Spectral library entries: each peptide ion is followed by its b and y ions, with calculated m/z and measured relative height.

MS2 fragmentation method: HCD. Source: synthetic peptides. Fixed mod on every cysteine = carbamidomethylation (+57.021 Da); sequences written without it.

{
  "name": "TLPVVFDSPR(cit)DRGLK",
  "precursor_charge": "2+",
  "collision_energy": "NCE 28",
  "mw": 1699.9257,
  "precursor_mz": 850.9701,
  "mz": [743.904,1191.612,842.484,929.516,588.346,645.844,1044.543,1290.680,473.319,215.139,411.260,1486.801,312.192,510.329,147.113],
  "ab": [100,21,20,15,8,8,8,8,7,6,6,6,3,2,1],
  "ann": ["y13²⁺","y10","y7","y8","y5","y11²⁺","y9","y11","y4","b2","b4","y13","b3","b5","y1"]
}

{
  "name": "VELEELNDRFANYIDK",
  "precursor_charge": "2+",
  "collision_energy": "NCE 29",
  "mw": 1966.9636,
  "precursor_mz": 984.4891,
  "mz": [262.140,870.436,229.118,749.370,1593.754,147.113,1255.607,1706.838,715.849,1316.648,375.224,797.381,1026.537,934.955,471.245,813.892,342.202,538.287,600.288,1497.733],
  "ab": [100,95,74,54,53,52,45,29,28,28,27,25,21,17,16,16,15,15,15,15],
  "ann": ["y2","y7","b2","y12²⁺","b13","y1","y10","b14","b12²⁺","b11","y3","b13²⁺","y8","y15²⁺","b4","y13²⁺","b3","y4","b5","y12"]
}

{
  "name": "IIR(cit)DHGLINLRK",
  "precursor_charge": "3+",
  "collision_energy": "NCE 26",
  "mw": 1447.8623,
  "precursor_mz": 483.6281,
  "mz": [611.854,668.396,533.312,475.798,227.175,530.341,643.425,813.531,407.269,147.113,347.188,416.298,322.216,693.368,806.452,950.589,1065.616,403.730,651.886,756.509,517.293],
  "ab": [100,65,52,27,25,13,9,7,5,4,4,4,3,3,3,3,3,2,2,2,1],
  "ann": ["y10²⁺","y11²⁺","y9²⁺","y8²⁺","b2","y4","y5","y7","y7²⁺","y1","b6²⁺","y3","y5²⁺","b6","b7","y8","y9","b7²⁺","b11²⁺","y6","b9²⁺"]
}

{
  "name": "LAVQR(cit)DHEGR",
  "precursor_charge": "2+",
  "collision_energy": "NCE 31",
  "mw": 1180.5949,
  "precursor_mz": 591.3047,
  "mz": [613.269,185.128,498.242,499.244,232.140,898.413,770.354,534.763,449.710,284.197,997.481,361.183,412.255,175.119,950.469,307.138,385.681,504.249,1068.518],
  "ab": [100,81,63,63,35,34,33,31,24,23,20,18,9,6,5,2,2,2,2],
  "ann": ["y5","b2","y4","y8²⁺","y2","y7","y6","y9²⁺","y7²⁺","b3","y8","y3","b4","y1","b8","y5²⁺","y6²⁺","b9²⁺","y9"]
}

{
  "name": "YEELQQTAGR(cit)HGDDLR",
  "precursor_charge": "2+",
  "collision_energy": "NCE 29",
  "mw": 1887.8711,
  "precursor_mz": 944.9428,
  "mz": [712.337,288.203,422.156,575.278,1098.529,926.444,798.890,293.113,997.481,1226.587,535.240,892.405,403.230,1601.683,175.119,663.298,734.369],
  "ab": [100,85,45,37,32,26,20,19,17,17,15,14,9,9,7,7,7],
  "ann": ["y6","y2","b3","y5","y10","y8","y14²⁺","b2","y9","y11","b4","b7","y3","b14","y1","b5","y13²⁺"]
}

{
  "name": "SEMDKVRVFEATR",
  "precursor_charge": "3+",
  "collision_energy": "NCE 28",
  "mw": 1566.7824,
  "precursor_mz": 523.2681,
  "mz": [676.361,610.841,553.327,217.082,489.280,740.882,439.746,347.204,175.119,423.711,463.149,476.246,623.315,722.383],
  "ab": [100,39,23,20,10,8,4,3,2,2,2,2,2,2],
  "ann": ["y11²⁺","y10²⁺","y9²⁺","b2","y8²⁺","y12²⁺","y7²⁺","y3","y1","b7²⁺","b4","y4","y5","y6"]
}

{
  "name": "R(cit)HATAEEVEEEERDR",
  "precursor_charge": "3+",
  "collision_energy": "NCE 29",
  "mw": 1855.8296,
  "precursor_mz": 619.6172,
  "mz": [781.850,746.332,850.380,695.808,175.119,531.247,660.289,288.148,295.151,417.191,595.768,841.866,223.627,366.188],
  "ab": [100,37,16,8,6,5,5,2,2,2,2,2,1,1],
  "ann": ["y13²⁺","y12²⁺","y14²⁺","y11²⁺","y1","y8²⁺","y10²⁺","y4²⁺","b2","y6²⁺","y9²⁺","b14²⁺","y3²⁺","b3"]
}

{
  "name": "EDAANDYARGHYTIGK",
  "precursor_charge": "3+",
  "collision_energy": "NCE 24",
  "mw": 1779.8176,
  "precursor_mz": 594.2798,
  "mz": [697.844,768.881,733.363,640.823,583.309,245.077,826.395,501.778,316.114,581.329,204.134,817.863,466.259,387.151,418.266,317.218,359.698,775.410,732.811],
  "ab": [100,81,69,45,34,22,21,10,9,8,7,6,5,3,3,2,2,2,1],
  "ann": ["y12²⁺","y14²⁺","y13²⁺","y11²⁺","y10²⁺","b2","y15²⁺","y9²⁺","b3","y5","y2","b15²⁺","y8²⁺","b4","y4","y3","y6²⁺","y7","b13²⁺"]
}

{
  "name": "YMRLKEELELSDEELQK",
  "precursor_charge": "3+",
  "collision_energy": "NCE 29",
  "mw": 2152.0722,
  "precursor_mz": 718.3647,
  "mz": [848.400,961.484,596.805,532.284,653.347,1090.526,761.368,883.419,475.742,754.377,950.476,646.341,147.113,692.391,821.434,275.171,388.255,696.863,939.961,1192.603,451.212,818.898,1003.991,1063.560,517.298,564.296,1203.610,411.221,295.111,995.512,1332.653,481.245,346.699,795.399],
  "ab": [100,63,49,45,37,33,30,30,21,19,17,16,15,15,13,12,12,11,11,11,9,9,9,9,8,8,7,6,4,4,4,3,1,1],
  "ann": ["y7","y8","b9²⁺","b8²⁺","b10²⁺","y9","y6","b14²⁺","b7²⁺","b12²⁺","b7","y5","y1","b5","b6","y2","y3","b11²⁺","b15²⁺","b9","b3","b13²⁺","b16²⁺","b8","y4","b4","y10","b6²⁺","b2","y16²⁺","y11","y8²⁺","b5²⁺","y13²⁺"]
}

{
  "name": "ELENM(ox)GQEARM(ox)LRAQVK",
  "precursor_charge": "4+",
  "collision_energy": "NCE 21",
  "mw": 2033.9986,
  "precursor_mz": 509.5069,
  "mz": [555.284,598.298,468.258,517.269,406.564,243.134,363.550,635.993],
  "ab": [100,76,57,37,5,4,2,2],
  "ann": ["y14³⁺","y15³⁺","y12³⁺","y13³⁺","y10³⁺","b2","y9³⁺","y16³⁺"]
}

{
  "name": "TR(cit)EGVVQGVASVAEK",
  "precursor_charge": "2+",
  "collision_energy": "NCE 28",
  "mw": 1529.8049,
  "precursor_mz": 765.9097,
  "mz": [987.547,1272.679,760.420,888.479,1143.637,259.140,604.330,388.183,347.193,533.293,1086.615,544.273,703.398,445.204,446.261,636.843,147.113,276.155,643.341,1255.664,494.277,771.400,927.489],
  "ab": [100,66,61,59,48,34,26,17,16,15,11,8,8,6,6,6,5,5,4,3,2,2,2],
  "ann": ["y10","y13","y8","y9","y12","b2","y6","b3","y3","y5","y11","b5","y7","b4","y4","y13²⁺","y1","y2","b6","b13","y10²⁺","b7","b9"]
}

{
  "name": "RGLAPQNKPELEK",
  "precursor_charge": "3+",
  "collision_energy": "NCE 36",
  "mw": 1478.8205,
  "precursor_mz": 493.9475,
  "mz": [398.251,615.335,623.362,737.405,147.113,389.239,327.214,276.155,865.500,857.473,518.282,495.304,546.301,743.430,248.156,308.171,481.780,541.796,602.844,214.130,372.219],
  "ab": [100,43,21,18,16,13,11,7,7,6,5,4,4,4,2,2,2,2,2,1,1],
  "ann": ["b4","y5","b6","b7","y1","y3","b3","y2","b8","y7","y4","b5","b10²⁺","y6","b5²⁺","y5²⁺","b9²⁺","y9²⁺","b11²⁺","b2","y6²⁺"]
}